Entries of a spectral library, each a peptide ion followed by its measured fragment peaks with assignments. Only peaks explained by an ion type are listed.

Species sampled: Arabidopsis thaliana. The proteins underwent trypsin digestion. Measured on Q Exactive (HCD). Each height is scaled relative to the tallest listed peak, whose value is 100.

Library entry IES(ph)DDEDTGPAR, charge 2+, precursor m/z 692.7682
175.119	13	y1+
215.139	33	a2+
226.118	15	internal-GPA
243.134	29	b2+
343.209	11	y3+
400.229	34	y4+
501.279	32	y5+
616.304	17	y6+
643.777	100	parent-H3PO4++
683.758	10	parent-H2O++
745.344	16	y7+
860.375	14	y8+
1044.425	40	y10-H3PO4+
1142.397	33	y10+
1173.469	26	y11-H3PO4+
How sure: near certain

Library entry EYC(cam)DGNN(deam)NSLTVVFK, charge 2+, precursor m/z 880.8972
230.077	19	internal-NN(deam)
265.119	40	a2+
275.103	19	b2-H2O+
276.065	26	internal-C(cam)D
276.171	11	y2-H2O+
277.155	20	y2-NH3+
293.114	19	b2+
294.181	100	y2+
333.086	13	internal-C(cam)DG
393.249	79	y3+
435.133	40	b3-H2O+
453.144	16	b3+
492.318	28	y4+
550.161	15	b4-H2O+
593.366	43	y5+
607.184	10	b5-H2O+
706.452	13	y6+
726.331	11	y13-NH3++
734.840	71	y13++
793.482	40	y7+
871.892	21	parent-H2O++
907.529	35	y8+
1022.553	87	y9+
1136.592	26	y10+
1176.599	11	y11-NH3+
1193.617	47	y11+
1291.625	15	y12-NH3+
1308.645	58	y12+
1468.670	26	y13+
How sure: very likely